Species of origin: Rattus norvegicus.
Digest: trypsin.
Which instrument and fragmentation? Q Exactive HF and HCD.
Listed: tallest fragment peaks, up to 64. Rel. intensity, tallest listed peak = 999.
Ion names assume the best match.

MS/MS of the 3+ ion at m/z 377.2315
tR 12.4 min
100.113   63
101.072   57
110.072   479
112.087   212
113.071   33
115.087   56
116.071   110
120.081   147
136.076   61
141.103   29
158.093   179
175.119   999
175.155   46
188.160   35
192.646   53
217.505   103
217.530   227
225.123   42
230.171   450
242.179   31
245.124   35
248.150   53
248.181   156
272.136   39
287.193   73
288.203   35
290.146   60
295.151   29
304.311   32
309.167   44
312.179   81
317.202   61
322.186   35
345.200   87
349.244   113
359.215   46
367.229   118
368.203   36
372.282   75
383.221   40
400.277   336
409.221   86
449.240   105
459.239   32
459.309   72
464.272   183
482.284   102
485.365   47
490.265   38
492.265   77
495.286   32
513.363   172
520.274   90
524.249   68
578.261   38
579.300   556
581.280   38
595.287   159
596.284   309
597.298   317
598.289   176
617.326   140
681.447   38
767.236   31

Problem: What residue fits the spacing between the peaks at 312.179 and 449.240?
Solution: Gap of 137.061 observed, consistent with residue mass 137.059 for histidine (H).

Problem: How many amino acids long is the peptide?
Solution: Residue count: 8.

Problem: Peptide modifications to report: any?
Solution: Affirmative: a TMT 6/10/11-plex tag on the N-terminus.

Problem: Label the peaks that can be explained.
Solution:
y1 +R	175.119
y2 +H	312.179
y3 +H	449.240
y3++	225.123
y4 +A	520.274
y5 +P	617.326
y5++	309.167
b1 +[+229.1629]-G	287.193
b2 +L	400.277
b3 +I	513.363
b5 +PA	681.447
y1-NH3	158.093
y2-NH3	295.151
a2	372.282
a3	485.365
imm H	110.072
imm R-NH3	112.087
cleaved tag	230.171

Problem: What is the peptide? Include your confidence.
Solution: [+229.1629]-GLIPAHHR
Probability: 0.99

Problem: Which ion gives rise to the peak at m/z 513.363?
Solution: What appears at m/z 513.363 is b3, namely the first 3 residues (GLI), charge 1+.

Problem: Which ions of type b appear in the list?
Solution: b1, b2, b3 and b5.

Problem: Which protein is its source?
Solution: Nicotinamide-nucleotide adenylyltransferase (Nmnat1, A0A8I6ANE3), residues 117 to 124.